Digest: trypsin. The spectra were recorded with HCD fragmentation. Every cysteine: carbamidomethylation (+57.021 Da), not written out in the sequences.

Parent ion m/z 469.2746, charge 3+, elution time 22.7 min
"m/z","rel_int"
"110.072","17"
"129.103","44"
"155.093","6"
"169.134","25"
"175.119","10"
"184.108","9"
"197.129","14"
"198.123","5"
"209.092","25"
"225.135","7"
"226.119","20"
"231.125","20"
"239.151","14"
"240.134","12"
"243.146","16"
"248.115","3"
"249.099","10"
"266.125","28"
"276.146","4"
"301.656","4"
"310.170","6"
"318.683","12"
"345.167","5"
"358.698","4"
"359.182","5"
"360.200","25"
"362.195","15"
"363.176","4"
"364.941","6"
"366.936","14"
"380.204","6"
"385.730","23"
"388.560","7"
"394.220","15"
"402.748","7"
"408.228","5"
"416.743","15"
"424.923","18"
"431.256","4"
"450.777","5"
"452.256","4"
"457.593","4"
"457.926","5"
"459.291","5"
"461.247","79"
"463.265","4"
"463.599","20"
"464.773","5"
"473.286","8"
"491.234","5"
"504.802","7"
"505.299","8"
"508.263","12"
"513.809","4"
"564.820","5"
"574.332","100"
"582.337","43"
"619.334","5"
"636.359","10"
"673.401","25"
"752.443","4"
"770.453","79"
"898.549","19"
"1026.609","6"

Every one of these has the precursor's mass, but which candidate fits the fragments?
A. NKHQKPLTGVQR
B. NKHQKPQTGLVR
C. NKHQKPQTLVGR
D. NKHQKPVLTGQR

Pick D, NKHQKPVLTGQR. Tally of matched b and y ions: 13 for A, 13 for B, 13 for C and 19 for D.

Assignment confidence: high
Peak identities: 110.072 (H immonium); 169.134 (internal-PV-CO); 175.119 (y1); 197.129 (internal-PV); 225.135 (b2-H2O); 226.119 (b2-NH3); 231.125 (y4^2); 243.146 (b2); 266.125 (internal-HQ); 310.170 (b5-NH3^2); 318.683 (b5^2); 358.698 (b6-NH3^2); 360.200 (y3); 362.195 (b3-H2O); 363.176 (b3-NH3); 380.204 (b3); 385.730 (y7^2); 388.560 (y10^3); 394.220 (internal-KHQ); 408.228 (b7-NH3^2); 416.743 (b7^2); 431.256 (y11^3); 461.247 (y4); 463.265 (prec-H2O^3); 463.599 (prec-NH3^3); 464.773 (b8-NH3^2); 473.286 (b8^2); 491.234 (b4-NH3); 504.802 (y9-H2O^2); 505.299 (y9-NH3^2); 508.263 (b4); 513.809 (y9^2); 574.332 (y5); 582.337 (y10^2); 619.334 (b5-NH3); 636.359 (b5); 673.401 (y6); 752.443 (y7-H2O); 770.453 (y7); 898.549 (y8); 1026.609 (y9)